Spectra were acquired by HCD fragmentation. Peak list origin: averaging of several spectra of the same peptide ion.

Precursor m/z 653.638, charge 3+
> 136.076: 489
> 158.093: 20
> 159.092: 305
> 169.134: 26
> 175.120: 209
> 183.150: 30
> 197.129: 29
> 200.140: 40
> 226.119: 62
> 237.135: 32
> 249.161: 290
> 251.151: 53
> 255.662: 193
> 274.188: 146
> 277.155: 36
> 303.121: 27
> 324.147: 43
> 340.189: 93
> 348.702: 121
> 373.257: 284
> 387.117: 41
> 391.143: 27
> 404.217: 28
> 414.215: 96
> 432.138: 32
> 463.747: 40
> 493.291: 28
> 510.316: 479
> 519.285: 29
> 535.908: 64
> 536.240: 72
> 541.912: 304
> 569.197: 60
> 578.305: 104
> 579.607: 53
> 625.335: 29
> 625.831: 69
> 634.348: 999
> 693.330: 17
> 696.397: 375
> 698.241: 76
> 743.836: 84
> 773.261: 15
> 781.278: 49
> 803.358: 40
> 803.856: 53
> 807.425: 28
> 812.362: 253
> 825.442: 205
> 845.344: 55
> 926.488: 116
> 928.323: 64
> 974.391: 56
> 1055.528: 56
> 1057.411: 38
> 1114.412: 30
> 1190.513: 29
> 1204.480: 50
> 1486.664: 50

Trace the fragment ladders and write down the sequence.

For precursor m/z 653.638 and charge 3+: neutral mass 1957.892 Da.

y series, C-terminal end first, starting from the mass of water plus a proton (19.018):
y1 175.120: +156.102 = R
y2 274.188: +99.068 = V
y3 373.257: +99.069 = V
y4 510.316: +137.059 = H
y5 696.397: +186.081 = W
y6 825.442: +129.045 = E
y7 926.488: +101.046 = T
y8 1055.528: +129.040 = E
Delta (MH+ - last y): 903.37 = a gap of unknown composition

In the b series, reading runs from the N-terminus and begins at a proton (1.007):
b2 277.155: +276.148 = a gap (could be L/I + Y, in either order)
b3 414.215: +137.060 = H

Across the two ladders, b 414.215 to the complement of y 1055.528: 490.16 = a gap of unknown composition

Combined: (276.148 Da)H(490.16 Da)ETEWHVVR. These steps give only the mass of each gap.

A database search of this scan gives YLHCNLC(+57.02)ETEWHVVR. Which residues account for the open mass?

276.148 = YL (calculated 276.147)
490.16 = CNLC(+57.02) (calculated 490.167)
Its calculated mass is 1957.893 Da, and the precursor gives 1957.892.

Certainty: 99%
Fragment assignments:
175.120 y1
274.188 y2
373.257 y3
510.316 y4
255.662 y4^2
696.397 y5
348.702 y5^2
825.442 y6
926.488 y7
463.747 y7^2
1055.528 y8
277.155 b2
414.215 b3
158.093 y1-17
493.291 y4-17
340.189 y5-17^2
807.425 y6-18
404.217 y6-18^2
249.161 a2
237.135 HV internal
251.151 LH internal
324.147 WH internal
136.076 imm(Y)
159.092 imm(W)